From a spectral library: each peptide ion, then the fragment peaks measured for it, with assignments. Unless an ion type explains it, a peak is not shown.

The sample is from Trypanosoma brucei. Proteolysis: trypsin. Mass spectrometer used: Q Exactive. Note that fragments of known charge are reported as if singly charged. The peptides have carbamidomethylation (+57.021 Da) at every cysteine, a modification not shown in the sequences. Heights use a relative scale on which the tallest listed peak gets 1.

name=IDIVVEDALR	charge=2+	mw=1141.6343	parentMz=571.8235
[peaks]
102.06:0.07 imm(E); 175.12:0.24 y1; 185.17:0.25 internal IV-CO; 201.12:0.20 a2; 213.16:0.24 internal IV; 229.12:0.34 b2;
288.20:0.06 y2; 328.19:0.08 internal DIV; 342.20:0.29 b3; 359.24:0.20 y3; 474.27:0.14 y4; 603.31:0.34 y5;
702.38:1.00 y6; 801.45:0.72 y7; 914.53:0.31 y8; 1029.56:0.28 y9
Est. probability: 99%

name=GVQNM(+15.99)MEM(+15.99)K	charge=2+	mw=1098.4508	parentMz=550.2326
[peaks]
101.07:0.38 imm(Q); 102.06:0.04 imm(E); 129.10:1.00 a2; 130.09:0.09 y1-NH3; 147.11:0.17 y1; 157.10:0.19 b2;
294.15:0.09 y2; 405.18:0.03 y3-H2O; 554.23:0.09 y4; 751.32:0.15 y6-CH4SO; 815.30:0.09 y6; 879.38:0.06 y7-CH4SO;
926.34:0.06 y7-NH3
Est. probability: 95%

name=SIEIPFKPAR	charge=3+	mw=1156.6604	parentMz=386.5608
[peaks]
102.06:0.08 imm(E); 120.08:0.23 imm(F); 173.13:0.59 a2; 175.12:0.36 y1; 201.12:0.07 b2; 343.21:0.17 y3;
373.22:0.12 internal PFK; 471.30:0.11 y4; 618.37:0.15 y5; 715.43:1.00 y6
Est. probability: 99%

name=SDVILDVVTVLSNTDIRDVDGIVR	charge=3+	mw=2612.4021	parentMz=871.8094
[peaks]
175.12:0.20 y1; 185.16:0.05 internal VI-CO; 201.12:0.10 internal VT; 203.07:0.10 b2; 213.16:0.03 internal VI; 227.18:0.04 internal IL;
302.14:0.53 b3; 328.19:0.04 internal DVI; 415.22:0.19 b4; 444.29:0.41 y4; 579.32:0.08 y10++; 643.33:0.07 b6;
658.38:0.04 y6; 730.39:0.15 y13++; 1042.60:0.18 y9; 1043.56:0.30 y19++; 1572.84:0.32 y14; 1671.90:0.15 y15;
1772.96:0.49 y16; 1872.02:0.74 y17; 1971.11:0.33 y18; 2199.20:1.00 y20
Est. probability: 99%

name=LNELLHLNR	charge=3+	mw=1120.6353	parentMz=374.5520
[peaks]
102.06:0.05 imm(E); 110.07:0.25 imm(H); 175.12:0.13 y1; 211.11:0.05 b2-NH3; 216.10:0.09 internal NE-CO; 226.08:0.05 internal NE-H2O;
244.09:0.19 internal NE; 251.15:0.09 internal LH; 289.16:0.12 y2; 340.15:0.05 b3-NH3; 357.18:0.14 b3; 402.25:0.33 y3;
539.31:1.00 y4; 652.39:0.51 y5; 765.47:0.24 y6; 876.51:0.14 y7-H2O; 991.53:0.17 y8-NH3; 1008.56:0.09 y8
Est. probability: 99%